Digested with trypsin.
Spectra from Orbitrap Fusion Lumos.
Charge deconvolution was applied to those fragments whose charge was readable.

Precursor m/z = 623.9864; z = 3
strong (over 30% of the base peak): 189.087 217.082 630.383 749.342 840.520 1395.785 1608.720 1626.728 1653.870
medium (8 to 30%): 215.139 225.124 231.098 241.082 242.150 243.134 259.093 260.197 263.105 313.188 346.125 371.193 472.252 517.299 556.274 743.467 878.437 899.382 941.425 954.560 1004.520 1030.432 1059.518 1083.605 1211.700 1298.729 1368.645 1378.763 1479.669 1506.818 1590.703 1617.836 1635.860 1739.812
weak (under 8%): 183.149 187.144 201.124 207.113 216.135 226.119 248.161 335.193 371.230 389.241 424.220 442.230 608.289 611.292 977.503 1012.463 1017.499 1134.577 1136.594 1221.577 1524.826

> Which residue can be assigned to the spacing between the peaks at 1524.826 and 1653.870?
Observed difference: 129.044. Matching residue: glutamate (E). Residue mass: 129.043.

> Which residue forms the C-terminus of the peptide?
Lysine, symbol K.

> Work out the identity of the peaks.
1395.79: y12
840.52: y7
630.38: y5
189.09: a2
217.08: b2
1653.87: y14
1506.82: y13-H2O
1030.43: b9
1083.61: y9
1635.86: y14-H2O
225.12: int. EL-H2O
954.56: y8
259.09: int. EE
260.20: y2
1211.70: y10
346.13: b3
243.13: int. EL
556.27: int. PSKEN
1298.73: y11
241.08: int. EE-H2O
517.30: y4
743.47: y6
242.15: int. LQ
1378.76: y12-NH3
313.19: int. PSK
215.14: int. EL-CO
231.10: int. EE-CO
371.19: int. LQE
1524.83: y13
389.24: y3
216.14: int. SK
442.23: int. EPSK
371.23: y3-H2O

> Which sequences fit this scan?
SEEEPSKENPILQELK
Match probability: 0.99

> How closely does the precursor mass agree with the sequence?
The m/z calculates to 623.9862, so the error is +0.3 ppm.

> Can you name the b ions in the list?
b2, b3 and b9.

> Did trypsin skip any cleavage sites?
No cut occurred after K7, so the count is 1.